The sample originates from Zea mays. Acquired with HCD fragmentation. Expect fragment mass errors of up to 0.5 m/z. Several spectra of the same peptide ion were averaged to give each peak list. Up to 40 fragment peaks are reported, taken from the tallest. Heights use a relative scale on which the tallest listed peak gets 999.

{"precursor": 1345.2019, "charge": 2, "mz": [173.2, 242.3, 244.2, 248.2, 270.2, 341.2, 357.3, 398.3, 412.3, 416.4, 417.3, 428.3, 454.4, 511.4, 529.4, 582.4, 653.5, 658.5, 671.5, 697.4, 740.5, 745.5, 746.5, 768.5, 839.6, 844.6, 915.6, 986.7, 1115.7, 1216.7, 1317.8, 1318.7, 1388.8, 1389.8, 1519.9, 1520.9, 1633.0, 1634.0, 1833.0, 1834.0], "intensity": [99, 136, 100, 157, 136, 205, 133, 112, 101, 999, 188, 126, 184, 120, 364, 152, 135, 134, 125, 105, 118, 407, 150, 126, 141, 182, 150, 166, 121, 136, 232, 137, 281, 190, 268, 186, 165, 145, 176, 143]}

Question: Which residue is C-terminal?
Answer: That is lysine (K).

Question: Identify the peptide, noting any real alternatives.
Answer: {"TALQDAASVSLLMATTEAAVSELPATK": 0.99}

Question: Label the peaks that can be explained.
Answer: 416.4 y4, 745.5 y7, 529.4 y5, 1388.8 y14, 1519.9 y15, 1317.8 y13, 1389.8 y14 13C, 417.3 y4 13C, 1520.9 y15 13C, 844.6 y8, 1833.0 y18, 986.7 y10, 1633.0 y16, 248.2 y2, 582.4 b6-H2O, 915.6 y9, 746.5 y7 13C, 1634.0 y16 13C, 1834.0 y18 13C, 839.6 b9-H2O, 1318.7 y13 13C, 1216.7 y12, 653.5 b7-H2O, 658.5 y6, 671.5 b7, 1115.7 y11, 511.4 b5-H2O or y5-H2O, 740.5 b8-H2O, 398.3 y4-H2O, 173.2 b2

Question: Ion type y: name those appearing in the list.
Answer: y2, y4, y5, y6, y7, y8, y9, y10, y11, y12, y13, y14, y15, y16 and y18.